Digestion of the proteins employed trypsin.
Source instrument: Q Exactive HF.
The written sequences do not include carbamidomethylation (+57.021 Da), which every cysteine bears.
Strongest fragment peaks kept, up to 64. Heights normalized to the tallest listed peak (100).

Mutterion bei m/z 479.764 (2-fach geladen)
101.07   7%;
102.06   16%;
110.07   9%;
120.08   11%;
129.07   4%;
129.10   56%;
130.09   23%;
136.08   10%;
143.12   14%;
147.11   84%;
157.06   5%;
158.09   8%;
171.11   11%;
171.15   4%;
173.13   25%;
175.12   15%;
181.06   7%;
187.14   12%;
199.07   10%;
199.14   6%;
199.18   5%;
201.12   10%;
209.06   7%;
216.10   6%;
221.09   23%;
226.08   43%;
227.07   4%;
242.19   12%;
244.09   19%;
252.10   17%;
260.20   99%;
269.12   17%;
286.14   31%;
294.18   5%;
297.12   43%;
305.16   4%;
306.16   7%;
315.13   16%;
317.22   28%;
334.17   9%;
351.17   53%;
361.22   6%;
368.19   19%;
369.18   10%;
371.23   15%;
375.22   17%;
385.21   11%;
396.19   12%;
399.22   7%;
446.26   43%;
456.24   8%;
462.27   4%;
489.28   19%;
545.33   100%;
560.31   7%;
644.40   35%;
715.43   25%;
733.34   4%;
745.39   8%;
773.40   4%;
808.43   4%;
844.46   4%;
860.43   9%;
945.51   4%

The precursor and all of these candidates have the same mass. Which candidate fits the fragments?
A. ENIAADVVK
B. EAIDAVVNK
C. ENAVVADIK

ENAVVADIK, choice C. Matched b and y ions by option: 3 for A, 1 for B and 9 for C.

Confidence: 99%
Ions assigned: 147.11: y(1), 260.20: y(2), 375.22: y(3), 446.26: y(4), 545.33: y(5), 644.40: y(6), 715.43: y(7), 244.09: b(2), 315.13: b(3), 129.10: y(1)-H2O, 130.09: y(1)-NH3, 242.19: y(2)-H2O, 226.08: b(2)-H2O, 227.07: b(2)-NH3, 297.12: b(3)-H2O, 396.19: b(4)-H2O, 102.06: a(1), 216.10: a(2), 143.12: internal-AV-CO, 171.11: internal-AV, 171.15: internal-VV-CO, 199.14: internal-VV, 286.14: internal-VAD, 385.21: internal-VVAD, 399.22: internal-VADI